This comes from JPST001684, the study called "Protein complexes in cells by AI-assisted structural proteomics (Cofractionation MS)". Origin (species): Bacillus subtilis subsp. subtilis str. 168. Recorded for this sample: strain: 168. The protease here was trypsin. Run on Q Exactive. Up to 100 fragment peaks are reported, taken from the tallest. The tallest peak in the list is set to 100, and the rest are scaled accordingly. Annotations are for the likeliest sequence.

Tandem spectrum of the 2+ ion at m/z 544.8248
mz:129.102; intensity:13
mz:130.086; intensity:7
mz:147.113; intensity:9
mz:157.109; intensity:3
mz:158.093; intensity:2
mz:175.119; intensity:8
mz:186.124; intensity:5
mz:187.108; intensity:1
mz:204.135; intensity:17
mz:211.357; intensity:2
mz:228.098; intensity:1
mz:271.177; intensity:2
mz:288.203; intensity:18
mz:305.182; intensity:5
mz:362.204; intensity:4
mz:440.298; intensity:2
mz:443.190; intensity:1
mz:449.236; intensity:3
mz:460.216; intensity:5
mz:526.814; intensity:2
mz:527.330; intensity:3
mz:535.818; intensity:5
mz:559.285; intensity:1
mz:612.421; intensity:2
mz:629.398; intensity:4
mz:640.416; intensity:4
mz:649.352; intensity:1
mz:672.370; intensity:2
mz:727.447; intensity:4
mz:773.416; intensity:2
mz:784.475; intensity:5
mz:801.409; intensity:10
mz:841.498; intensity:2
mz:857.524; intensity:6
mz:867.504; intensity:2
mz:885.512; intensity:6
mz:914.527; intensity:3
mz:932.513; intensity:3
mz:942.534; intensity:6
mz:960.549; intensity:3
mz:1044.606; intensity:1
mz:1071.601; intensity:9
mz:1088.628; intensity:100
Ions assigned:
ion	m/z
y1-H2O	129.102
y1-NH3	130.086
y1	147.113
y2-H2O	186.124
y2-NH3	187.108
y2	204.135
y3	305.182
y4	362.204
b4	440.298
y5	449.236
b5	527.330
parent-H2O++	535.818
a6	612.421
b6	640.416
y7	649.352
b7	727.447
b8	784.475
a9	857.524
b9-H2O	867.504
b9	885.512
y10-H2O	914.527
b10	942.534
Plausible peptides:
1. RLGISLSGTGK	99%
Modified residues: none | Theoretical neutral mass: 1087.6350 Da | Intensity explained: 39% | Bond coverage: 7 of 10 | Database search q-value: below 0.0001 | Organism: Bacillus subtilis | Observed mass: 1087.635 Da | Residues whose order the peaks leave open: R1-I4